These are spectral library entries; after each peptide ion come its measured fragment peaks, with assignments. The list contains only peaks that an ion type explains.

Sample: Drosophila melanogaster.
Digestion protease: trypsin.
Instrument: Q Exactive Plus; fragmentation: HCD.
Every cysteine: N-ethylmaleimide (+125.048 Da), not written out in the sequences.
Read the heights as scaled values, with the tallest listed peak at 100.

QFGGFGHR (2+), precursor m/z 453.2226
1. [84.045] 17 imm(Q-NH3)
2. [101.071] 19 a1
3. [110.072] 13 imm(H)
4. [112.087] 7 imm(R-NH3)
5. [120.081] 31 imm(F)
6. [175.119] 40 y1
7. [248.139] 23 a2
8. [258.124] 12 b2-H2O
9. [258.637] 9 y4²⁺
10. [259.108] 13 b2-NH3
11. [287.148] 10 y5²⁺
12. [312.177] 7 y2
13. [315.659] 20 y6²⁺
14. [316.130] 11 b3-NH3
15. [369.199] 33 y3
16. [373.151] 8 b4-NH3
17. [389.192] 6 y7²⁺
18. [444.217] 100 prec-H2O²⁺
19. [444.713] 71 prec-NH3²⁺
20. [516.267] 8 y4
21. [573.290] 7 y5
22. [613.291] 6 y6-NH3
23. [630.311] 58 y6
24. [777.377] 9 y7
Match probability: 99%